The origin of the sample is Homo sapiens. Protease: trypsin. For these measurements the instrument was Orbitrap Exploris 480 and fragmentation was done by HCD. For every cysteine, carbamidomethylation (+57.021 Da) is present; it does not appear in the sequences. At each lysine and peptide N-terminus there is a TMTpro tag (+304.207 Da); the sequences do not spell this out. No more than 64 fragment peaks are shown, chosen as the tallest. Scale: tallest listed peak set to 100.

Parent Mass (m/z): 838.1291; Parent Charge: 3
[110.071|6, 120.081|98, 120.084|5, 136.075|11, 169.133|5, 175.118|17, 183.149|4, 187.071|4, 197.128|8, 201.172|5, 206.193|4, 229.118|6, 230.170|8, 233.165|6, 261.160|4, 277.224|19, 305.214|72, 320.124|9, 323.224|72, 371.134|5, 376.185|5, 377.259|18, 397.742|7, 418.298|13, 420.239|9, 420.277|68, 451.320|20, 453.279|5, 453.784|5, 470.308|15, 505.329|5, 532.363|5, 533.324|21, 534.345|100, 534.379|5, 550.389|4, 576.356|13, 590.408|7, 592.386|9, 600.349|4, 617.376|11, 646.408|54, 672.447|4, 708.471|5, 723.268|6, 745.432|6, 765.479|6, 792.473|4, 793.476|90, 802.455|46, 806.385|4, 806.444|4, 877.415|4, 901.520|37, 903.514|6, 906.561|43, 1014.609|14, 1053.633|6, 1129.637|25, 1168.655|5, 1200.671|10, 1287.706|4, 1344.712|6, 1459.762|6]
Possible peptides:
#1 DILFLFDGSAN[Deamidated]LVGQFPVVR - near certain
Modified residues: deamidation on N11
Elemental formula: C112[13C]7H183N25[15N]2O32
Calculated mass: 2511.3698 Da
Backbone bonds with an ion: 17 of 19
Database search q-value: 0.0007
Protein's organism: Homo sapiens
Ions assigned: 120.08 imm. F; 169.13 int PV-CO; 175.12 y1; 187.07 int AN[Deamidated]; 197.13 int PV; 229.12 int N[Deamidated]L; 233.17 int LF-CO; 261.16 int LF; 305.21 intact tag; 320.12 int FDG; 376.19 int LFD; 420.24 b1; 453.28 y4-NH3; 470.31 y4; 505.33 a2; 533.32 b2; 600.35 y5-NH3; 617.38 y5; 646.41 b3; 745.43 y6; 765.48 a4; 793.48 b4; 802.46 y7; 901.52 y8; 906.56 b5; 1014.61 y9; 1053.63 b6; 1129.64 y10; 1168.66 b7; 1200.67 y11; 1287.71 y12; 1344.71 y13; 1459.76 y14